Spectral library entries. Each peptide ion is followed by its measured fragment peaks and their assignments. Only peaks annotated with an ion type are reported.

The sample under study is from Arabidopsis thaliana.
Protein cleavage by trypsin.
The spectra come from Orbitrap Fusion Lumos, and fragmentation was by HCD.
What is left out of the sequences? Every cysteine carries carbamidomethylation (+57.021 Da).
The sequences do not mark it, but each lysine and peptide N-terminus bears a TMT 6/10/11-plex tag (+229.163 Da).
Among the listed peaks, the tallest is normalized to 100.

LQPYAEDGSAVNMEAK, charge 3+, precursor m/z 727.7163
136.0759 11 Y immonium
201.0874 10 internal AE
230.1705 82 tag ion
343.2550 18 b1
376.2763 81 y1
447.3133 86 y2
471.3133 100 b2
558.3448 13 y3-H2O
576.2296 10 internal PYAED
576.3557 87 y3
703.4343 9 a4
707.3961 53 y4
721.7109 10 parent-H2O+++
731.4294 71 b4
802.4664 62 b5
804.4115 16 y5-NH3
821.4382 81 y5
903.4865 11 y6-NH3
920.5071 23 y6
931.5077 45 b6
1046.5295 26 b7
1103.5553 21 b8
1172.5734 29 b9-H2O
1190.5874 27 b9
1233.6312 9 a10
1243.6160 13 b10-H2O
1261.6216 38 b10
How sure: 0.99

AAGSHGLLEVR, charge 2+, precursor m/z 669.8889
110.0711 13 H immonium
158.0925 10 y1-NH3
175.1187 53 y1
230.1699 100 tag ion
273.2122 14 a1
274.1870 54 y2
301.2071 23 b1
327.1812 15 b5++
344.2492 7 a2
355.6926 53 b6++
372.2444 10 b2
403.2301 6 y3
412.2346 31 b7++
429.2655 10 b3
468.7763 23 b8++
516.2985 16 b4
533.2972 15 b9++
625.3615 8 a5
653.3556 6 b5
660.8788 8 parent-H2O++
710.3757 17 b6
795.4670 6 a7
823.4634 24 b7
936.5428 14 b8
967.5298 17 y9
1038.5693 21 y10
1065.5864 23 b9
How sure: 0.99

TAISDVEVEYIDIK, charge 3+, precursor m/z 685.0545
136.0757 35 Y immonium
183.1131 4 internal IS-H2O
201.1234 6 internal IS
211.1078 4 internal VE-H2O
229.1184 16 internal VE
230.1704 18 tag ion
265.1187 4 internal EY-CO
293.1133 3 internal EY
376.2767 59 y1
392.1826 6 internal VEY
402.2560 8 b2
489.3612 60 y2
515.3406 16 b3
602.3728 5 b4
604.3884 79 y3
699.3903 2 b5-H2O
717.3999 74 b5
717.4733 31 y4
788.4738 3 a6
816.4694 36 b6
880.5369 23 y5
917.5157 7 a7
945.5119 100 b7
991.5751 3 y6-H2O
1009.5787 12 y6
1044.5806 18 b8
1108.6445 3 y7
1173.6241 34 b9
1336.6870 4 b10
How sure: 0.99

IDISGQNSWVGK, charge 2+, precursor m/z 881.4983
159.0919 7 W immonium
230.1705 100 tag ion
315.2601 25 a1
343.2552 27 b1
376.2769 38 y1
433.2983 62 y2
458.2825 94 b2
532.3669 35 y3
571.3670 18 b3
658.3986 18 b4
715.4198 8 b5
718.4469 17 y4
805.4794 19 y5
815.4857 6 a6
843.4785 18 b6
872.4932 14 parent-H2O++
872.9901 33 parent-NH3++
919.5225 13 y6
957.5211 16 b7
1016.5544 6 a8
1026.5422 9 b8-H2O
1044.5546 23 b8
1047.5846 7 y7
1104.6018 21 y8
1191.6331 31 y9
1202.6414 13 a9
1212.6167 6 b9-H2O
1230.6342 23 b9
1304.7164 35 y10
1329.7023 21 b10
1419.7445 25 y11
How sure: 0.99